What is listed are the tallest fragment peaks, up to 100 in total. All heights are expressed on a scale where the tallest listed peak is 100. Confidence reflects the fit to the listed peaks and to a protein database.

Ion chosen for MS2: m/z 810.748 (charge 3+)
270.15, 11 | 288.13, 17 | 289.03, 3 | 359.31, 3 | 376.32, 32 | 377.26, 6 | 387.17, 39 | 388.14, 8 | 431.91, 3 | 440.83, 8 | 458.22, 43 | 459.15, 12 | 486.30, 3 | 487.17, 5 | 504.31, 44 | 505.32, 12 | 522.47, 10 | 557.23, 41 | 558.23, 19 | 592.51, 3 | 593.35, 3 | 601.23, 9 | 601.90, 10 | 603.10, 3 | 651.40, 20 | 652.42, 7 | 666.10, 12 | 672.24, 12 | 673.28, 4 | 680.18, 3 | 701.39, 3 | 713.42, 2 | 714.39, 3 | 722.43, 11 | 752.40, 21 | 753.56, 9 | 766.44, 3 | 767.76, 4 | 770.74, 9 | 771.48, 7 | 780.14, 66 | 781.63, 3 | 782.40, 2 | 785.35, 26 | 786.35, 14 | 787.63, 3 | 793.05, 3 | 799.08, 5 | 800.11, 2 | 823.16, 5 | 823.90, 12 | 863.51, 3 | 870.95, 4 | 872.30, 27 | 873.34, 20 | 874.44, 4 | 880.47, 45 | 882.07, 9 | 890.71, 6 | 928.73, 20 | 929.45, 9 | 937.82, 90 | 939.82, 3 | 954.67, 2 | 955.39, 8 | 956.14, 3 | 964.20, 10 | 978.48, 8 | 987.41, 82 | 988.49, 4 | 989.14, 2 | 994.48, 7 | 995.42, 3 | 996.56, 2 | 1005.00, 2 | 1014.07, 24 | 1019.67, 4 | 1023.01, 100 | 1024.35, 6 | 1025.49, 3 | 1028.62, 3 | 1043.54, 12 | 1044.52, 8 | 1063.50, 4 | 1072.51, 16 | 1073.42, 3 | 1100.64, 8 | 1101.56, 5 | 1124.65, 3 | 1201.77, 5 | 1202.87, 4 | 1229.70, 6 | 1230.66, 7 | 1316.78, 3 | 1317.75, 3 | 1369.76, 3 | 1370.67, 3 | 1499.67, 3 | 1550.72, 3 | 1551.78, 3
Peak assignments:
  288.13 b3
  376.32 y1
  377.26 y1 M+1
  387.17 b4
  388.14 b4 M+1
  440.83 y5(2+)
  458.22 b5
  459.15 b5 M+1
  486.30 y2-H2O
  504.31 y2
  505.32 y2 M+1
  522.47 y6(2+)
  557.23 b6
  558.23 b6 M+1
  601.23 y8(2+)
  651.40 y3
  652.42 y3 M+1
  666.10 y9(2+)
  672.24 b7
  673.28 b7 M+1
  722.43 y10(2+)
  752.40 y4
  753.56 y4 M+1
  780.14 y11(2+)
  785.35 b8
  786.35 b8 M+1
  823.90 y12(2+)
  872.30 b9
  880.47 y5
  937.82 y14(2+)
  964.20 b18(2+)
  978.48 y15-NH3(2+) or y15-H2O(2+)
  987.41 b10
  988.49 b10 M+1
  1023.01 y16(2+)
  1043.54 y6
  1044.52 y6 M+1
  1072.51 y17(2+) or a11
  1100.64 b11
  1101.56 b11 M+1
  1229.70 b12
  1550.72 b15
  1551.78 b15 M+1
Putative peptide: (+42.01)-SSAVAVDISDLESAYQTFQK(+229.16)
Certainty: near certain
PTMs: acetylation on the N-terminus and a TMT 6/10/11-plex tag on K20; Molecular formula: C104[13C]4H169N24[15N]O38; Explained intensity: 76%; Bonds covered: 16 of 19; Protein's organism: Paratrimastix pyriformis; Precursor neutral mass: 2429.222 Da; Order not shown by the fragments: S1-A3, S13-A14

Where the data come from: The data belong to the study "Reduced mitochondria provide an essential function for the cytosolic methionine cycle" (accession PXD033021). Sample origin: Paratrimastix pyriformis. Conditions of this sample: material: cells; tmt channels: differential centrifugation subcellular fractions (LOPIT). Proteolysis was carried out with trypsin. Peptides were fragmented with CID and the spectra were recorded on Orbitrap Fusion. Fragment tolerance: 0.5 m/z.